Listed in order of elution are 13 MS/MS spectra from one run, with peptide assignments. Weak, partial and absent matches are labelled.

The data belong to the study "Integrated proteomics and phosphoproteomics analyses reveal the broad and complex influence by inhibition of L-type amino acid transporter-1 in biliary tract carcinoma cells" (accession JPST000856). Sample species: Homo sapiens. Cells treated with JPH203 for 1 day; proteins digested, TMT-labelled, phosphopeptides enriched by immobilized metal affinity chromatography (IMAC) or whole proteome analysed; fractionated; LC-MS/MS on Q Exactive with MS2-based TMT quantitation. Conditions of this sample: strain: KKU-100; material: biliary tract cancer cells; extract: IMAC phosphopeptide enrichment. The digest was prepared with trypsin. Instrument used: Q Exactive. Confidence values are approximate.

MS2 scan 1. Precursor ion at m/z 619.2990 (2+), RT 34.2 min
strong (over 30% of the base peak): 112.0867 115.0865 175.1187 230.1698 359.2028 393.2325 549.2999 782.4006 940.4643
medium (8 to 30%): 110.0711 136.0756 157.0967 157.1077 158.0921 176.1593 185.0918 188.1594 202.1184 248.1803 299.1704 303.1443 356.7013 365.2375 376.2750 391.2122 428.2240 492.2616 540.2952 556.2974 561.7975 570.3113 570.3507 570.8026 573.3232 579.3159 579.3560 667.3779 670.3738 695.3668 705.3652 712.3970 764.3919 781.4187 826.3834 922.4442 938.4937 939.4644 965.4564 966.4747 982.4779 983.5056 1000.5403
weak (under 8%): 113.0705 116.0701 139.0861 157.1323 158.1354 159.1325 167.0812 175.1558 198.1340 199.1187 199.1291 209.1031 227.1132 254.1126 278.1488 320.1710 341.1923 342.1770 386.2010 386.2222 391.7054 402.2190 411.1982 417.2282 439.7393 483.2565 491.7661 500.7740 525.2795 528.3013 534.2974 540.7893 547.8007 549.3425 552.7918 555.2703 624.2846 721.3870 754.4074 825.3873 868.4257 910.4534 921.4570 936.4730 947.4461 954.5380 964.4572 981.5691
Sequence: (tmt)-YYRS(ph)PSR, almost certain, 99%
Precursor error: -1.7 ppm; Intensity explained: 33%; Cleavages seen: 5 of 6; From protein: Arginine/serine-rich protein 1 (RSRP1, Q9BUV0); Residues: 104-110; Measured neutral mass: 1236.583 Da
Labelled peaks: cleaved tag 230.1698; y1 175.1187; b1 393.2325; y3 359.2028; imm. R-NH3 112.0867; prec-H3PO4²⁺ 570.3113; b3-NH3 695.3668; b2 556.2974; imm. Y 136.0756; a1 365.2375; y4-H3PO4 428.2240; y1-NH3 158.0921; b4-H3PO4 781.4187; b3 712.3970; b4-H3PO4²⁺ 391.2122; y1-H2O 157.1077; a2 528.3013; y3-H2O 341.1923; y3-NH3 342.1770; b6-H3PO4²⁺ 483.2565; b5-H3PO4²⁺ 439.7393

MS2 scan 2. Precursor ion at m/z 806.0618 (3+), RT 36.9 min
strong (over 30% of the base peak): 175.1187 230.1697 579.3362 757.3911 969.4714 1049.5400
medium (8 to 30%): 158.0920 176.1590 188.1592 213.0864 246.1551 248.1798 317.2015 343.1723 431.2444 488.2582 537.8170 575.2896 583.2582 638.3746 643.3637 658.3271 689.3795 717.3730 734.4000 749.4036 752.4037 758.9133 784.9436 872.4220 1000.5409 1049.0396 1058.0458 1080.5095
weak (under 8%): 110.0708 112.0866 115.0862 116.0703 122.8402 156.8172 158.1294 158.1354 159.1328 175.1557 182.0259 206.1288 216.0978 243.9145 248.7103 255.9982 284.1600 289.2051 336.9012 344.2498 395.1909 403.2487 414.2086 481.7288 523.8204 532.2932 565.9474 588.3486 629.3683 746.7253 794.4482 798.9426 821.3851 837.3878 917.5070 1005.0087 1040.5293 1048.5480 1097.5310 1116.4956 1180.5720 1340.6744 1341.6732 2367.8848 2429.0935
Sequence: (tmt)-SNTGQK(tmt)T(ph)QPDVM(ox)SQNAR, almost certain, 99%
Precursor error: +0.7 ppm; Intensity explained: 55%; Cleavages seen: 10 of 16; From protein: Serine/threonine-protein kinase SMG1 (SMG1, Q96Q15); Residues: 3544-3560; Measured neutral mass: 2415.164 Da
Labelled peaks: cleaved tag 230.1697; y7-CH4SO 757.3911; y9-CH4SO 969.4714; b7-H3PO4²⁺ 579.3362; y1 175.1187; b8-H3PO4²⁺ 643.3637; b10-H3PO4²⁺ 749.4036; y4 488.2582; y5 575.2896; y1-NH3 158.0920; b2 431.2444; y6-CH4SO 658.3271; b6²⁺ 537.8170; b5 717.3730; b1 317.2015; y3-NH3 343.1723; a5 689.3795; y2 246.1551; y8-CH4SO 872.4220; b3 532.2932; y10-CH4SO 1097.5310; a2 403.2487; y7 821.3851; b11-H3PO4²⁺ 798.9426; a1 289.2051; imm. R-NH3 112.0866

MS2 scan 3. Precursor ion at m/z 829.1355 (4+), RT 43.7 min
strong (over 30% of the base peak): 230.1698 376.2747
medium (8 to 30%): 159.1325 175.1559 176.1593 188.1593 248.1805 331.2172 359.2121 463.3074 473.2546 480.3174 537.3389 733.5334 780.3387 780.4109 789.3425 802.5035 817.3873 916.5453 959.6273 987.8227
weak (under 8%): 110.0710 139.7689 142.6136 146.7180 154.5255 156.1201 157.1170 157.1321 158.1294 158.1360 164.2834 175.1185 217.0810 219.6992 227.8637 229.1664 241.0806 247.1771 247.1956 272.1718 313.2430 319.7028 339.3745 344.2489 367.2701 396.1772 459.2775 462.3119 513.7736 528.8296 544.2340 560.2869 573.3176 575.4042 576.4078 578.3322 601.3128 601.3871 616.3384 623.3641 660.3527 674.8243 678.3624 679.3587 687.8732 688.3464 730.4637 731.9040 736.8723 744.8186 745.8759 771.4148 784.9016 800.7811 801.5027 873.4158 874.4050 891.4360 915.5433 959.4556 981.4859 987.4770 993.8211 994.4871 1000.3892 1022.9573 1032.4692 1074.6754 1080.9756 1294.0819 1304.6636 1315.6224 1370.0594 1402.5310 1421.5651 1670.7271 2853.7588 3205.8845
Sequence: (tmt)-ENQSEGK(tmt)GS(ph)DSDS(ph)EGDNPEK(tmt)K(tmt), about even, 55%; else (tmt)-ENQSEGK(tmt)GS(ph)DS(ph)DSEGDNPEK(tmt)K(tmt), about even, 40%
The doubt is over which residue is modified.
From protein: Vacuolar protein sorting-associated protein 4A (VPS4A, Q9UN37); Residues: 87-107; Measured neutral mass: 3312.513 Da
Labelled peaks, assuming the first: cleaved tag 230.1698; y1 376.2747; y5²⁺ 537.3389; y4²⁺ 480.3174; b5 817.3873; b1 359.2121; y2 733.5334; y4 959.6273; b2 473.2546; a1 331.2172; b10-H3PO4²⁺ 736.8723; b3 601.3128; y2²⁺ 367.2701; b4 688.3464; y7²⁺ 623.3641; b9-H3PO4²⁺ 679.3587; y5-NH3²⁺ 528.8296; b7²⁺ 616.3384; a4 660.3527; a3 573.3176; b6 874.4050

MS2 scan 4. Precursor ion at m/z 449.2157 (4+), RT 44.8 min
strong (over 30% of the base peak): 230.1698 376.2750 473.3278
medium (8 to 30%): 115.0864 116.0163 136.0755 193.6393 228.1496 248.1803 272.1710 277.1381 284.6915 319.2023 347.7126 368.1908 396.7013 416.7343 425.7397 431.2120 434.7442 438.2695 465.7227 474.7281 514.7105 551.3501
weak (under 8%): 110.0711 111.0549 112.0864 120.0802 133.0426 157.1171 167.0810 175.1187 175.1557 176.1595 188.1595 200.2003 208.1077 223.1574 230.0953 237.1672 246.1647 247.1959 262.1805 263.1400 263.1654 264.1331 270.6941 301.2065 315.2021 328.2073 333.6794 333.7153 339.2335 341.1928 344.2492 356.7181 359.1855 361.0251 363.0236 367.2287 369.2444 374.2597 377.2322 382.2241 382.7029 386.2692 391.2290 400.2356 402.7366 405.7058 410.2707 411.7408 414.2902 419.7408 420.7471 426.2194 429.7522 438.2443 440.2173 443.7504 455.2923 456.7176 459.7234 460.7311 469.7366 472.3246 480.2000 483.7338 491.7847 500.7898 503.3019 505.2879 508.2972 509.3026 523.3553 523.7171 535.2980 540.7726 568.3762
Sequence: (tmt)-RS(ph)LSGSS(ph)PC(cam)PK(tmt), about even, 55%; else (tmt)-RS(ph)LSGS(ph)SPC(cam)PK(tmt), less likely, 25%; else (tmt)-RS(ph)LS(ph)GSSPC(cam)PK(tmt), less likely, 20%
The doubt is over which residue is modified.
From protein: Serine/arginine repetitive matrix protein 2 (SRRM2, Q9UQ35); Residues: 777-787; Measured neutral mass: 1792.834 Da
Labelled peaks, assuming the first: y2 473.3278; cleaved tag 230.1698; y1 376.2750; b4-H2O²⁺ 368.1908; b3-H3PO4²⁺ 284.6915; b2-H3PO4²⁺ 228.1496; b5-H2O²⁺ 396.7013; b2²⁺ 277.1381; b1²⁺ 193.6393; b2-H3PO4 455.2923; b4-H3PO4²⁺ 328.2073; y2²⁺ 237.1672; b1 386.2692; imm. C(cam) 133.0426; b6-H2O²⁺ 440.2173; b7-H3PO4²⁺ 483.7338; b5-H3PO4²⁺ 356.7181; imm. R-NH3 112.0864; b7-H2O²⁺ 523.7171; b5²⁺ 405.7058; b3-H3PO4 568.3762; b6-H3PO4²⁺ 400.2356; b3²⁺ 333.6794

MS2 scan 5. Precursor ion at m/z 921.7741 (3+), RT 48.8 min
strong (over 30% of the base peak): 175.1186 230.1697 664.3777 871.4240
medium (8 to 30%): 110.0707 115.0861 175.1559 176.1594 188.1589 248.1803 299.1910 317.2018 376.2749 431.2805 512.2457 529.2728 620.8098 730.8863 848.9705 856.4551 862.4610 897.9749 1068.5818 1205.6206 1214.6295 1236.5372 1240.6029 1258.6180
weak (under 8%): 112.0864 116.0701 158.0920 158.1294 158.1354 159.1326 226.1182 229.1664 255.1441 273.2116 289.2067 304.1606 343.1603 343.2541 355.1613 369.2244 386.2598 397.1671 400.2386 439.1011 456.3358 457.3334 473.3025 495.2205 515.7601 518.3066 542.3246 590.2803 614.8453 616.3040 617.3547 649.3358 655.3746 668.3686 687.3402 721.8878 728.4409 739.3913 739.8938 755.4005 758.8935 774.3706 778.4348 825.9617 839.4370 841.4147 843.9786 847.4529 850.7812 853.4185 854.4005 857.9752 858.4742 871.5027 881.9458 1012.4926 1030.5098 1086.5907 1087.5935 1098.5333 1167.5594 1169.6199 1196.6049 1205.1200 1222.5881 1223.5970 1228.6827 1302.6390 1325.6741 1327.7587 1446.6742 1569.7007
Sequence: (tmt)-SRSGS(ph)S(ph)QELDVK(tmt)PSASPQER, more likely than not, 70%; else (tmt)-SRS(ph)GS(ph)SQELDVK(tmt)PSASPQER, less likely, 15%; else (tmt)-SRS(ph)GSS(ph)QELDVK(tmt)PSASPQER, less likely, 10%
The doubt is over which residue is modified.
From protein: Serine/arginine repetitive matrix protein 2 (SRRM2, Q9UQ35); Residues: 1537-1556; Measured neutral mass: 2762.300 Da
Labelled peaks, assuming the first: cleaved tag 230.1697; y8 871.4240; y1 175.1186; y10²⁺ 664.3777; y4-NH3 512.2457; b1 317.2018; y4 529.2728; imm. R-NH3 112.0864; y9²⁺ 614.8453; y1-NH3 158.0920; y5 616.3040; b2 473.3025; y8-H2O 853.4185; y2 304.1606; y11²⁺ 721.8878; y10 1327.7587; a1 289.2067; y9 1228.6827; y6 687.3402; internal-PQE 355.1613; internal-PSAS 343.1603; y10-H2O²⁺ 655.3746; y8-NH3 854.4005; y12²⁺ 778.4348; b3-H2O 542.3246; y7 774.3706; b4 617.3547

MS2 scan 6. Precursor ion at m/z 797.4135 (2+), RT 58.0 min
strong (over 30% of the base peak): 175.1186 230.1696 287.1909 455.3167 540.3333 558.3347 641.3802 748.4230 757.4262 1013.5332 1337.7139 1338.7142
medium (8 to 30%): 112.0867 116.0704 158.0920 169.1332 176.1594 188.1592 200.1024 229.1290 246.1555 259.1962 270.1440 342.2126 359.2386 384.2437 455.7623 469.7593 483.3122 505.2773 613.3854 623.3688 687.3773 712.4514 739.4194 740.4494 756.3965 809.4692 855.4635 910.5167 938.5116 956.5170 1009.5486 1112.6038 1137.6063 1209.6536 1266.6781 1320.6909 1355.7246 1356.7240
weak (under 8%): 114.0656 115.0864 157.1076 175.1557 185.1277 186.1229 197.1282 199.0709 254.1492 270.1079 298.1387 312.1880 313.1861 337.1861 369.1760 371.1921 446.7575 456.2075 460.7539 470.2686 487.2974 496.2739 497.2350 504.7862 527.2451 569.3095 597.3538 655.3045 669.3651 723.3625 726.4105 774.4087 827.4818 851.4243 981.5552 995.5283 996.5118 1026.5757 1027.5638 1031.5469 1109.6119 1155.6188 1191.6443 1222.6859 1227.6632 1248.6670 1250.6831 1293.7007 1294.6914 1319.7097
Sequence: (tmt)-GPVGTVS(ph)EAQLAR, almost certain, 99%
Precursor error: -0.1 ppm; Intensity explained: 63%; Cleavages seen: 12 of 12; From protein: Myoferlin (MYOF, Q9NZM1); Residues: 168-180; Measured neutral mass: 1592.812 Da
Labelled peaks: prec-H3PO4²⁺ 748.4230; cleaved tag 230.1696; y1 175.1186; b1 287.1909; y5 558.3347; a3 455.3167; b5 641.3802; y10-H3PO4 1013.5332; b4 540.3333; b3 483.3122; y12-H3PO4 1209.6536; a1 259.1962; b9-H3PO4 1009.5486; b8-H3PO4 938.5116; b10-H3PO4 1137.6063; y1-NH3 158.0920; a5 613.3854; internal-PV-CO 169.1332; y9-H3PO4 956.5170; b7-H3PO4 809.4692; y2-NH3 229.1290; b6 740.4494; y2 246.1555; y8-H3PO4 855.4635; y6 687.3773; y7-H3PO4 756.3965; internal-AQ 200.1024; y3 359.2386; b2 384.2437; y3-NH3 342.2126; imm. R-NH3 112.0867; b5-H2O 623.3688; y11-H3PO4 1112.6038; a6 712.4514; internal-PV 197.1282; b11-H3PO4 1250.6831; y4 487.2974; internal-AQL 313.1861; y4-NH3 470.2686; y6-H2O 669.3651; internal-PVG 254.1492; y1-H2O 157.1076; internal-LA 185.1277

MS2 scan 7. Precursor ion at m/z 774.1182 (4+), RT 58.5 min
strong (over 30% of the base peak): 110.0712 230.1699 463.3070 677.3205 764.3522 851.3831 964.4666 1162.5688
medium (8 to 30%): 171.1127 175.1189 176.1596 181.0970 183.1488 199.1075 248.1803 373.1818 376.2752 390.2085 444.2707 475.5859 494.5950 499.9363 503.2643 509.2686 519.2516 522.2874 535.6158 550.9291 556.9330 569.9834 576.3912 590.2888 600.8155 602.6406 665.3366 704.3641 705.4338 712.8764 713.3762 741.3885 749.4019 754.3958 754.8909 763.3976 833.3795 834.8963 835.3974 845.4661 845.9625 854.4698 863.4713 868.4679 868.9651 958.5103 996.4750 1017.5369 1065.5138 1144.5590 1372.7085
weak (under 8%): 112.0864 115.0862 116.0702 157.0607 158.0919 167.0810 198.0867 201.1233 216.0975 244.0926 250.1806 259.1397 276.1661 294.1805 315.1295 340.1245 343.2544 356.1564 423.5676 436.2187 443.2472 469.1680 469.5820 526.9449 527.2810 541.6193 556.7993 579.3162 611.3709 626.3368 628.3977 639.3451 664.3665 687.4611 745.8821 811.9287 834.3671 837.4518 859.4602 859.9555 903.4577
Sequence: (tmt)-LREQGTES(ph)RSST(ph)PLPTISSSAENTR, less likely, 35%; else (tmt)-LREQGTESRSS(ph)T(ph)PLPTISSSAENTR, less likely, 15%; else (tmt)-LREQGTES(ph)RSS(ph)TPLPTISSSAENTR, less likely, 10%; else (tmt)-LREQGTESRS(ph)ST(ph)PLPTISSSAENTR, less likely, 10%; else something unlisted, less likely, 30%
The doubt is over which residue is modified.
Measured neutral mass: 3092.444 Da
Labelled peaks, assuming the first: y8 851.3831; cleaved tag 230.1699; y7 764.3522; y11 1162.5688; y6 677.3205; y9 964.4666; y10 1065.5138; y5 590.2888; y1 175.1189; y3 390.2085; y4 519.2516; y8-H2O 833.3795; b20³⁺ 835.3974; b7²⁺ 522.2874; y3-NH3 373.1818; y11-H2O 1144.5590; y13 1372.7085; y2 276.1661; y1-NH3 158.0919; b3-NH3 611.3709; b3 628.3977; imm. R-NH3 112.0864; y2-NH3 259.1397; internal-EQG 315.1295; b1 343.2544; b8-H3PO4²⁺ 556.7993; b2²⁺ 250.1806

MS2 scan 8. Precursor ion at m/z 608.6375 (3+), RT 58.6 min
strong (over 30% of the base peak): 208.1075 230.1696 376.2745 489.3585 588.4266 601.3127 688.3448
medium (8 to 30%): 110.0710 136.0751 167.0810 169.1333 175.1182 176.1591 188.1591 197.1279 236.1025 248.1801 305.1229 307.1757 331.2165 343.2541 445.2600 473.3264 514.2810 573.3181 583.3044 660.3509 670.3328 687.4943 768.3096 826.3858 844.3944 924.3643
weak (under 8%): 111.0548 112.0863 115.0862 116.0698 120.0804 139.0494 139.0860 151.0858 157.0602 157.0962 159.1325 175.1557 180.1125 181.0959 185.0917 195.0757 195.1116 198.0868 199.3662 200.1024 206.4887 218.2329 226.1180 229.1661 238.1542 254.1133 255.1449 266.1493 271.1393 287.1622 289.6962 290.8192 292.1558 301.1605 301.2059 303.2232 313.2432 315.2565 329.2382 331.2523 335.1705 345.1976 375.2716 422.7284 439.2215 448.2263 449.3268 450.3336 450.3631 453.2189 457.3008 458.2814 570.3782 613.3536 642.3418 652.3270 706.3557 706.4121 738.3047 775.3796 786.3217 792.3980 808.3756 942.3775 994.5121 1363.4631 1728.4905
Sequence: (tmt)-TNS(ph)SSSS(ph)PVVLK(tmt), highly likely, 85%; else (tmt)-TNSS(ph)SSS(ph)PVVLK(tmt), less likely, 10%
The doubt is over which residue is modified.
Precursor error: +1.2 ppm; Intensity explained: 45%; Cleavages seen: 7 of 11; From protein: BRCA2-interacting transcriptional repressor EMSY (EMSY, Q7Z589); Residues: 207-218; Measured neutral mass: 1822.891 Da
Labelled peaks, assuming the first: y2 489.3585; y1 376.2745; y3 588.4266; cleaved tag 230.1696; b4-H3PO4 601.3127; b5-H3PO4 688.3448; b3-H3PO4 514.2810; b5-H2O 768.3096; y4 687.4943; b2 445.2600; b1 331.2165; b5 786.3217; b7-H3PO4 942.3775; a1 303.2232; b6-H3PO4 775.3796

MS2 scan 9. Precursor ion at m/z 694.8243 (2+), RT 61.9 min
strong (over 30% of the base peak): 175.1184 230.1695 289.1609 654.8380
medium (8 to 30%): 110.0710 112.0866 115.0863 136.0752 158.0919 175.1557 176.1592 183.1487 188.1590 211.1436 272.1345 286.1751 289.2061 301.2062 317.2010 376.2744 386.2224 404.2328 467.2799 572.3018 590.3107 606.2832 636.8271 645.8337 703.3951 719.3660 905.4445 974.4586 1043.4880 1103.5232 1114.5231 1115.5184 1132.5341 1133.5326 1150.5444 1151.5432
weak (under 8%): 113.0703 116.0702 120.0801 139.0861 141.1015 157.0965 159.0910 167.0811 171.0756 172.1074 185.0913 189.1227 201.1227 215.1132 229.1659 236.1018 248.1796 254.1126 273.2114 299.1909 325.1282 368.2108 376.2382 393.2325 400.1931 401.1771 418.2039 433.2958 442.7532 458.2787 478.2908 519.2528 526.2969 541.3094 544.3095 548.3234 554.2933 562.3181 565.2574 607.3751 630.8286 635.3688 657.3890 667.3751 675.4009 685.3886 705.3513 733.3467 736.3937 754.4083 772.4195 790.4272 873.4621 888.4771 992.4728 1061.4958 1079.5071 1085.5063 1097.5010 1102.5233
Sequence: (tmt)-SS(ph)WLSTEGGR, highly likely, 90%; else (tmt)-S(ph)SWLSTEGGR, less likely, 5%
The doubt is over which residue is modified.
Precursor error: +0.3 ppm; Intensity explained: 42%; Cleavages seen: 8 of 9; From protein: Rab11 family-interacting protein 5 (RAB11FIP5, Q9BXF6); Residues: 282-291; Measured neutral mass: 1387.634 Da
Labelled peaks, assuming the first: cleaved tag 230.1695; y3 289.1609; y1 175.1184; b2-H3PO4 386.2224; y1-NH3 158.0919; prec-H3PO4²⁺ 645.8337; a1 289.2061; b3-H3PO4 572.3018; b1 317.2010; y6 606.2832; y8 905.4445; y3-NH3 272.1345; y7 719.3660; imm. R-NH3 112.0866; y9-H3PO4 974.4586; y2-NH3 215.1132; y4-NH3 401.1771; imm. W 159.0910; b4-H3PO4 685.3886; b6-H3PO4 873.4621; y4 418.2039; b5-H3PO4 772.4195; y5 519.2528; y4-H2O 400.1931

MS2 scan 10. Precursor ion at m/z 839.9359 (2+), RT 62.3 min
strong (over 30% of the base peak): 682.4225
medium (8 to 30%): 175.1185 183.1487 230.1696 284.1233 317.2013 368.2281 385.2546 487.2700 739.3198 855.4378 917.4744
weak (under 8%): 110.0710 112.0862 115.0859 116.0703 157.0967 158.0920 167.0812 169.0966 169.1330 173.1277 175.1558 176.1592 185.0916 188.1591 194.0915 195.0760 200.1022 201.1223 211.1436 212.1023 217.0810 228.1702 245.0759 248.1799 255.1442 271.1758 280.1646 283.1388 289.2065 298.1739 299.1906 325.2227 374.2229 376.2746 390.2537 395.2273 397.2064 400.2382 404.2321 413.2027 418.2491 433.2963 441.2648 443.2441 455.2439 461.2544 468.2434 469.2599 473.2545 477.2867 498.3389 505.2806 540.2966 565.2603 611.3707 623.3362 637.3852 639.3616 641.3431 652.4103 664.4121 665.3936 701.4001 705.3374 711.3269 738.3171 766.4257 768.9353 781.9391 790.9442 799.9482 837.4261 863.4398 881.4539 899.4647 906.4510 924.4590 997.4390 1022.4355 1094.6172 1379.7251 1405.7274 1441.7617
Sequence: (tmt)-STSPVT(ph)DPSIPIR, about even, 55%; else (tmt)-STS(ph)PVTDPSIPIR, about even, 45%
The doubt is over which residue is modified.
From protein: ETS-related transcription factor Elf-4 (ELF4, Q99607); Residues: 186-198; Measured neutral mass: 1677.857 Da
Labelled peaks, assuming the first: y6 682.4225; cleaved tag 230.1696; y3-NH3 368.2281; b3-H2O 487.2700; y1 175.1185; y3 385.2546; b1 317.2013; internal-IP-CO 183.1487; internal-IP 211.1436; y6-H2O 664.4121; a1 289.2065; b7-H3PO4 899.4647; b3 505.2806; b2 418.2491; y6-NH3 665.3936; internal-SP 185.0916; a2 390.2537; internal-SP-H2O 167.0812; y2-NH3 271.1758; internal-PSI-H2O 280.1646; internal-DPSI 413.2027; b2-H2O 400.2382; y1-NH3 158.0920; y4 498.3389; internal-PSI 298.1739; b5 701.4001; b7 997.4390; internal-PSIP 395.2273; internal-SI-CO 173.1277; a3 477.2867; prec-H3PO4²⁺ 790.9442; internal-SP-CO 157.0967; imm. R-NH3 112.0862; internal-SI 201.1223

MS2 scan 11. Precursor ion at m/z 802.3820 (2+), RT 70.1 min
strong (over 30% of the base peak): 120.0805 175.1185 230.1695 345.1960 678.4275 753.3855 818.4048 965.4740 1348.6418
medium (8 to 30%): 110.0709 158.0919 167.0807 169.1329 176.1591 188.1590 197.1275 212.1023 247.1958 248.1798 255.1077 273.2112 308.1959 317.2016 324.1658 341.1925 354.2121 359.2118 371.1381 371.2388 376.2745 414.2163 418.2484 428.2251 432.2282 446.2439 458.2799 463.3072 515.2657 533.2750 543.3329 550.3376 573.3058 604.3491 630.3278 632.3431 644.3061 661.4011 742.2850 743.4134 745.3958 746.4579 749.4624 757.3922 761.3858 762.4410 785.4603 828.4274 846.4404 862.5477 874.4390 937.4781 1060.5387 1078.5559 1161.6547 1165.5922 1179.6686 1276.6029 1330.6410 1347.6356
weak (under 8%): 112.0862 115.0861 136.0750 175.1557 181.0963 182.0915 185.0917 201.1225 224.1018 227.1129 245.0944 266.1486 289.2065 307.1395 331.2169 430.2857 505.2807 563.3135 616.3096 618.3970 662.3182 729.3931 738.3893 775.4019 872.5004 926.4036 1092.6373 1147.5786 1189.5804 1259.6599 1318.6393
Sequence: (tmt)-SESVEGFLSPS(ph)R, highly likely, 95%
Precursor error: +0.1 ppm; Intensity explained: 42%; Cleavages seen: 10 of 11; From protein: Calmodulin-regulated spectrin-associated protein 2 (CAMSAP2, Q08AD1); Residues: 1311-1322; Measured neutral mass: 1602.749 Da
Labelled peaks: cleaved tag 230.1695; prec-H3PO4²⁺ 753.3855; b6 818.4048; y1 175.1185; b7 965.4740; imm. F 120.0805; a7 937.4781; b3 533.2750; y7-H3PO4 745.3958; b5 761.3858; y3-H3PO4 341.1925; b4 632.3431; b2 446.2439; b8-H2O 1060.5387; b1 317.2016; b8 1078.5559; a4 604.3491; y1-NH3 158.0919; a2 418.2484; y8-H3PO4 874.4390; b9 1165.5922; b3-H2O 515.2657; y4-H3PO4 428.2251; a1 289.2065; imm. R-NH3 112.0862; y11-H3PO4 1189.5804; b9-H2O 1147.5786; a3 505.2807

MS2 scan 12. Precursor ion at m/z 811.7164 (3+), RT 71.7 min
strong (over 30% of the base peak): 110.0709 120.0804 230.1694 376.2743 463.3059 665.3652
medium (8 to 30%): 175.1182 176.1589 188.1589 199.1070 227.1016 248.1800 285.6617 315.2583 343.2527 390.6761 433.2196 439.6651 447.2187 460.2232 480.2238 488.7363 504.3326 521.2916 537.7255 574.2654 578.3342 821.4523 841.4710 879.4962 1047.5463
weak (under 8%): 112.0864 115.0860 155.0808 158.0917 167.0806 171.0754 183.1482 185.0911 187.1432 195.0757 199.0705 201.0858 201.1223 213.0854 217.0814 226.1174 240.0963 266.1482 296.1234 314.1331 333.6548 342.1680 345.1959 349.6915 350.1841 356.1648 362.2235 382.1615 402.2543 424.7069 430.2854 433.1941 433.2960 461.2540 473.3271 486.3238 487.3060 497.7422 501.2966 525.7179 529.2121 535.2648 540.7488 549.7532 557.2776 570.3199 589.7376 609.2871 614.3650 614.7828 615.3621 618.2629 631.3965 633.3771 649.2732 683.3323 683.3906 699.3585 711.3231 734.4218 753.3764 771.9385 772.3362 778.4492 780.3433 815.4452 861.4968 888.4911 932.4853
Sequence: (tmt)-DDNHS(ph)LTFFPESTEQK(tmt), almost certain, 99%
Precursor error: -1.2 ppm; Intensity explained: 45%; Cleavages seen: 11 of 15; From protein: Centrosomal protein of 97 kDa (CEP97, Q8IW35); Residues: 496-511; Measured neutral mass: 2432.127 Da
Labelled peaks: cleaved tag 230.1694; y1 376.2743; imm. H 110.0709; imm. F 120.0804; b5-H3PO4²⁺ 390.6761; b3 574.2654; y7 1047.5463; b2 460.2232; y2 504.3326; b7-H2O²⁺ 537.7255; y5 821.4523; b6-H3PO4²⁺ 447.2187; b5²⁺ 439.6651; b4²⁺ 356.1648; b7-H3PO4²⁺ 497.7422; y3 633.3771; b1 345.1959; b4 711.3231; internal-PES 314.1331; y4 734.4218; y6-H2O 932.4853; a4 683.3323; y2-NH3 487.3060; b5-H3PO4 780.3433; y3-H2O 615.3621; y2-H2O 486.3238; internal-PES-H2O 296.1234

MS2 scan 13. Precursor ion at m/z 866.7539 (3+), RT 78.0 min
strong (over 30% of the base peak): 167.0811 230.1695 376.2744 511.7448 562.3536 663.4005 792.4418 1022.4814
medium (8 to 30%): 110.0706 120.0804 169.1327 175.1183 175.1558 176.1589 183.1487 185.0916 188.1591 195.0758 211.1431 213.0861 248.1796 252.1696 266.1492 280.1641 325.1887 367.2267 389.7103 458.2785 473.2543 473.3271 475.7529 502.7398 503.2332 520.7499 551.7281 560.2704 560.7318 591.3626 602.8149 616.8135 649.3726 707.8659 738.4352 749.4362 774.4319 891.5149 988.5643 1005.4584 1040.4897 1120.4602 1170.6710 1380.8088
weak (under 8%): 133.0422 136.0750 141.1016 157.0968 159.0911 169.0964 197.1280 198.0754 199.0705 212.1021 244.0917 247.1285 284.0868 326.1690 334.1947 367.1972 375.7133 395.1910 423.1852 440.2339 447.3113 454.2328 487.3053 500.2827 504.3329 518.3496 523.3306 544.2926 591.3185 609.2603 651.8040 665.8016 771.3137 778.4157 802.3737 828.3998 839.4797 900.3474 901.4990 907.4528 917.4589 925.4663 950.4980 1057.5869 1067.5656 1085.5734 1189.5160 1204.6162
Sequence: (tmt)-HRGS(ph)EEDPLLS(ph)PVETWK(tmt), almost certain, 99%
Precursor error: +2.5 ppm; Intensity explained: 59%; Cleavages seen: 11 of 16; From protein: Rho GTPase-activating protein 5 (ARHGAP5, Q13017); Residues: 1192-1208; Measured neutral mass: 2597.240 Da
Labelled peaks: cleaved tag 230.1695; b7-H3PO4²⁺ 511.7448; y1 376.2744; y4 792.4418; b7-H3PO4 1022.4814; y2 562.3536; y3 663.4005; b7²⁺ 560.7318; b4-H3PO4²⁺ 325.1887; y6 988.5643; internal-PL-CO 183.1487; b8-H3PO4²⁺ 560.2704; y4-H2O 774.4319; y5 891.5149; b9-H3PO4²⁺ 616.8135; internal-PV-CO 169.1327; internal-PL 211.1431; b4-H3PO4 649.3726; b5-H3PO4²⁺ 389.7103; y10-H3PO4 1380.8088; internal-DP-CO 185.0916; imm. H 110.0706; y8-H3PO4 1170.6710; internal-DP 213.0861; b7-H2O²⁺ 551.7281; b7 1120.4602; b1 367.2267; internal-PV 197.1280; y7-H3PO4 1057.5869; b9²⁺ 665.8016; b5-H3PO4 778.4157; b6-H3PO4²⁺ 454.2328; internal-DPL 326.1690; b2 523.3306; b8²⁺ 609.2603; b6-H3PO4 907.4528; imm. W 159.0911